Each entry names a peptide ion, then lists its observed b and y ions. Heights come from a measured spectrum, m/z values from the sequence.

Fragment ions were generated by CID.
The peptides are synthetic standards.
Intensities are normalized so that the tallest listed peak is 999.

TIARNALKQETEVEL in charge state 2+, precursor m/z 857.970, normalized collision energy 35
(261.145 4) (y2); (286.176 9) (b3); (360.213 35) (y3); (434.772 17) (b8 2+); (442.277 91) (b4)
(488.253 35) (y8 2+); (489.255 21) (y4); (498.801 58) (b9 2+); (544.795 2) (y9 2+); (556.320 80) (b5)
(563.322 79) (b10 2+); (580.314 40) (y10 2+); (590.303 43) (y5); (613.846 69) (b11 2+); (627.357 240) (b6)
(637.335 12) (y11 2+); (678.367 188) (b12 2+); (715.386 186) (y12 2+); (719.346 172) (y6); (727.902 531) (b13 2+)
(740.441 999) (b7); (750.904 114) (y13 2+); (792.423 391) (b14 2+); (847.404 34) (y7); (868.536 486) (b8)
(975.499 207) (y8); (996.595 282) (b9); (1088.583 51) (y9); (1125.637 283) (b10); (1159.620 25) (y10)
(1226.685 67) (b11); (1273.663 13) (y11); (1355.728 58) (b12); (1429.765 5) (y12); (1454.796 26) (b13)
(1500.802 18) (y13)

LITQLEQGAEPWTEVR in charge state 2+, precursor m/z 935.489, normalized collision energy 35
(274.187 9) (y2); (328.223 2) (b3); (403.230 23) (y3); (456.282 22) (b4); (494.248 1) (y8 2+)
(504.278 82) (y4); (569.366 35) (b5); (651.310 1) (y11 2+); (690.357 15) (y5); (698.408 61) (b6)
(707.852 7) (y12 2+); (771.881 47) (y13 2+); (787.410 999) (y6); (822.405 114) (y14 2+); (826.467 144) (b7)
(878.947 7) (y15 2+); (883.488 78) (b8); (916.452 283) (y7); (954.525 169) (b9); (987.489 99) (y8)
(1044.511 291) (y9); (1083.568 593) (b10); (1172.569 160) (y10); (1180.621 15) (b11); (1301.612 156) (y11)
(1366.700 58) (b12); (1414.696 56) (y12); (1467.748 31) (b13); (1542.755 6) (y13); (1596.790 34) (b14)
(1643.802 7) (y14); (1695.859 59) (b15)

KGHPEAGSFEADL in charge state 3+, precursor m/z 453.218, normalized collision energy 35
(132.102 31) (y1); (162.095 1) (b3 2+); (186.124 1) (b2); (247.129 106) (y2); (275.143 2) (b5 2+)
(310.661 2) (b6 2+); (318.166 25) (y3); (323.183 10) (b3); (339.172 2) (b7 2+); (382.688 5) (b8 2+)
(420.235 2) (b4); (447.209 94) (y4); (520.743 227) (b10 2+); (549.278 6) (b5); (556.262 295) (b11 2+)
(594.277 2) (y5); (613.775 999) (b12 2+); (620.315 2) (b6); (677.337 2) (b7); (681.309 1) (y6)
(738.330 1) (y7); (764.369 1) (b8); (809.368 1) (y8); (911.437 1) (b9)

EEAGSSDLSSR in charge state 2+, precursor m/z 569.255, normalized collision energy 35
(175.119 30) (y1); (259.092 113) (b2); (262.151 270) (y2); (289.151 1) (y5 2+); (330.130 41) (b3)
(332.667 2) (y6 2+); (349.183 879) (y3); (376.183 20) (y7 2+); (387.151 20) (b4); (404.693 27) (y8 2+)
(440.212 753) (y9 2+); (462.267 403) (y4); (474.183 39) (b5); (504.733 12) (y10 2+); (577.294 407) (y5)
(664.326 999) (y6); (676.242 25) (b7); (751.358 350) (y7); (789.326 40) (b8); (808.380 494) (y8)
(876.358 21) (b9); (879.417 499) (y9); (963.390 6) (b10); (1008.459 1) (y10)

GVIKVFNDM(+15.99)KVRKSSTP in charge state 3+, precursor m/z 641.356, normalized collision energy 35
(217.118 4) (y2); (249.176 4) (b5 2+); (260.142 1) (y5 2+); (270.181 44) (b3); (304.150 2) (y3)
(338.193 9) (y6 2+); (379.732 16) (b7 2+); (391.182 2) (y4); (398.276 54) (b4); (437.245 13) (b8 2+)
(451.775 14) (y8 2+); (497.345 119) (b5); (519.277 51) (y5); (525.292 348) (y9 2+); (624.344 207) (b11 2+)
(644.413 9) (b6); (675.378 21) (y6); (702.395 38) (b12 2+); (713.361 567) (y12 2+); (758.456 51) (b7)
(762.896 901) (y13 2+); (766.443 40) (b13 2+); (774.447 43) (y7); (826.943 520) (y14 2+); (853.475 77) (b15 2+)
(873.483 417) (b8); (883.485 126) (y15 2+); (902.542 18) (y8); (903.998 999) (b16 2+); (1020.518 15) (b9)
(1049.577 15) (y9); (1148.613 17) (b10); (1247.682 2) (b11); (1425.715 2) (y12); (1524.784 2) (y13)

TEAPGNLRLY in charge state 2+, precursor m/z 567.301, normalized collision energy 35
(182.081 21) (y1); (231.098 321) (b2); (295.165 43) (y2); (302.135 307) (b3); (368.211 6) (y6 2+)
(399.187 11) (b4); (416.737 439) (y7 2+); (420.222 12) (b8 2+); (451.266 95) (y3); (452.256 999) (y8 2+)
(456.209 8) (b5); (476.764 225) (b9 2+); (516.777 9) (y9 2+); (564.350 1) (y4); (678.393 15) (y5)
(683.336 36) (b7); (735.415 43) (y6); (832.468 868) (y7); (839.437 56) (b8); (903.505 252) (y8)
(952.521 27) (b9); (1032.547 2) (y9)

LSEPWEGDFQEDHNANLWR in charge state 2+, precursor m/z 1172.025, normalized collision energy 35
(361.198 73) (y2); (427.219 16) (b4); (474.282 92) (y3); (588.325 215) (y4); (613.298 57) (b5)
(641.800 5) (y10 2+); (659.362 257) (y5); (715.334 98) (y11 2+); (742.341 99) (b6); (773.405 481) (y6)
(785.826 8) (b13 2+); (799.362 30) (b7); (801.358 160) (y13 2+); (865.880 206) (y14 2+); (878.366 42) (b15 2+)
(910.464 999) (y7); (914.389 210) (b8); (935.387 4) (b16 2+); (958.919 37) (y15 2+); (991.929 35) (b17 2+)
(1025.491 525) (y8); (1061.457 71) (b9); (1071.967 90) (y17 2+); (1154.534 874) (y9); (1189.516 38) (b10)
(1282.592 266) (y10); (1318.559 75) (b11); (1429.661 892) (y11); (1433.586 140) (b12); (1544.688 185) (y12)
(1570.645 202) (b13); (1601.709 724) (y13); (1684.687 127) (b14); (1730.752 156) (y14); (1755.724 109) (b15)
(1869.767 65) (b16); (1916.831 24) (y15); (1982.852 79) (b17)

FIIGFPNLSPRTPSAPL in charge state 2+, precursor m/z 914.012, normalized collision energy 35
(261.160 5) (b2); (300.192 6) (y3); (374.244 12) (b3); (387.224 5) (y4); (419.743 2) (y8 2+)
(431.265 21) (b4); (463.259 1) (y9 2+); (484.277 36) (y5); (519.801 3) (y10 2+); (578.334 142) (b5)
(585.324 17) (y6); (621.853 1) (b11 2+); (625.349 134) (y12 2+); (672.377 5) (b12 2+); (675.386 12) (b6)
(698.883 46) (y13 2+); (720.904 5) (b13 2+); (727.394 62) (y14 2+); (741.425 19) (y7); (764.420 8) (b14 2+)
(783.936 272) (y15 2+); (789.429 27) (b7); (799.938 133) (b15 2+); (838.478 458) (y8); (840.478 17) (y16 2+)
(848.464 34) (b16 2+); (902.513 103) (b8); (925.510 290) (y9); (989.545 155) (b9); (1038.594 44) (y10)
(1086.598 5) (b10); (1152.637 32) (y11); (1242.699 24) (b11); (1249.690 999) (y12); (1343.747 58) (b12)
(1396.758 27) (y13); (1453.780 86) (y14); (1527.832 17) (b14); (1566.864 14) (y15); (1598.869 152) (b15)

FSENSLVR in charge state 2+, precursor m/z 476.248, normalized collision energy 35
(175.119 157) (y1); (235.108 330) (b2); (274.187 188) (y2); (359.198 29) (y6 2+); (364.150 46) (b3)
(387.271 148) (y3); (402.714 42) (y7 2+); (474.303 1) (y4); (565.225 38) (b5); (588.346 414) (y5)
(678.309 38) (b6); (717.389 999) (y6); (777.378 69) (b7); (804.421 359) (y7)

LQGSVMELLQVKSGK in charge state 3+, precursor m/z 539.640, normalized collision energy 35
(204.134 2) (y2); (210.134 1) (y4 2+); (242.150 138) (b2); (259.668 5) (y5 2+); (291.166 25) (y3)
(299.171 11) (b3); (323.698 7) (y6 2+); (380.240 12) (y7 2+); (386.203 5) (b4); (419.261 20) (y4)
(436.782 27) (y8 2+); (485.272 10) (b5); (501.303 16) (y9 2+); (518.330 21) (y5); (566.823 52) (y10 2+)
(616.312 31) (b6); (616.358 31) (y11 2+); (646.388 30) (y6); (659.874 25) (y12 2+); (663.876 3) (b12 2+)
(688.384 999) (y13 2+); (707.392 4) (b13 2+); (735.903 9) (b14 2+); (745.355 57) (b7); (752.414 177) (y14 2+)
(759.472 18) (y7); (858.439 11) (b8); (872.556 7) (y8); (971.523 2) (b9); (1001.599 3) (y9)
(1099.582 1) (b10); (1132.639 2) (y10); (1198.650 2) (b11); (1231.708 1) (y11)

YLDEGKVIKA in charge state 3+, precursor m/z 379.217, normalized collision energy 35
(215.655 14) (y4 2+); (218.150 12) (y2); (277.155 107) (b2); (279.702 3) (y5 2+); (308.213 189) (y6 2+)
(331.234 21) (y3); (353.674 9) (b6 2+); (372.734 107) (y7 2+); (392.182 34) (b3); (403.208 1) (b7 2+)
(430.248 999) (y8 2+); (430.302 999) (y4); (459.750 1) (b8 2+); (486.790 401) (y9 2+); (521.224 31) (b4)
(523.798 6) (b9 2+); (558.397 1) (y5); (578.246 1) (b5); (615.419 9) (y6); (706.341 4) (b6)
(744.461 2) (y7); (805.409 1) (b7); (859.488 1) (y8); (918.493 3) (b8)

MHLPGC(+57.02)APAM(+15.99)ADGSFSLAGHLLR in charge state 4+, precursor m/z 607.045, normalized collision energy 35
(175.119 3) (y1); (180.120 3) (y4 3+); (199.127 1) (y5 3+); (201.147 1) (y3 2+); (240.125 1) (b4 2+)
(269.107 14) (b2); (288.203 5) (y2); (289.512 1) (y8 3+); (298.187 5) (y5 2+); (333.706 3) (y6 2+)
(338.535 54) (y9 3+); (348.651 17) (b6 2+); (367.545 3) (y10 3+); (382.191 28) (b3); (384.170 131) (b7 2+)
(390.248 4) (y7 2+); (401.287 3) (y3); (432.696 41) (b8 2+); (433.764 3) (y8 2+); (448.574 1) (y13 3+)
(468.215 63) (b9 2+); (479.243 2) (b4); (497.586 42) (y14 3+); (521.265 7) (y15 3+); (536.265 13) (b5)
(538.346 3) (y4); (541.733 111) (b10 2+); (550.814 8) (y10 2+); (553.615 999) (y16 3+); (577.251 199) (b11 2+)
(577.294 199) (y17 3+); (579.325 55) (y11 2+); (595.367 29) (y5); (630.638 12) (y18 3+); (634.765 22) (b12 2+)
(636.838 101) (y12 2+); (649.645 7) (y19 3+); (663.275 11) (b13 2+); (666.405 3) (y6); (672.357 185) (y13 2+)
(675.631 8) (b20 3+); (681.996 104) (y20 3+); (696.296 48) (b6); (706.791 7) (b14 2+); (713.325 4) (b21 3+)
(745.875 215) (y14 2+); (751.020 2) (b22 3+); (767.333 224) (b7); (779.489 16) (y7); (780.326 6) (b15 2+)
(781.393 72) (y15 2+); (823.842 5) (b16 2+); (829.920 575) (y16 2+); (864.385 2) (b8); (865.438 15) (y17 2+)
(880.384 1) (b17 2+); (915.902 3) (b18 2+); (935.423 12) (b9); (945.453 2) (y18 2+); (1022.491 1) (y20 2+)
(1069.484 1) (b21 2+); (1082.458 1) (b10); (1157.643 1) (y11)

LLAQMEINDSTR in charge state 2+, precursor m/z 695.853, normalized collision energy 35
(227.175 145) (b2); (276.167 44) (y2); (298.213 93) (b3); (353.180 5) (y6 2+); (363.199 169) (y3)
(426.271 140) (b4); (478.226 218) (y4); (483.221 32) (y8 2+); (547.251 168) (y9 2+); (557.312 239) (b5)
(582.769 760) (y10 2+); (592.269 773) (y5); (639.311 128) (y11 2+); (686.354 436) (b6); (705.353 572) (y6)
(799.438 260) (b7); (834.395 984) (y7); (913.481 82) (b8); (965.436 999) (y8); (1028.508 130) (b9)
(1093.494 309) (y9); (1115.540 39) (b10); (1164.531 536) (y10); (1216.588 34) (b11); (1277.615 5) (y11)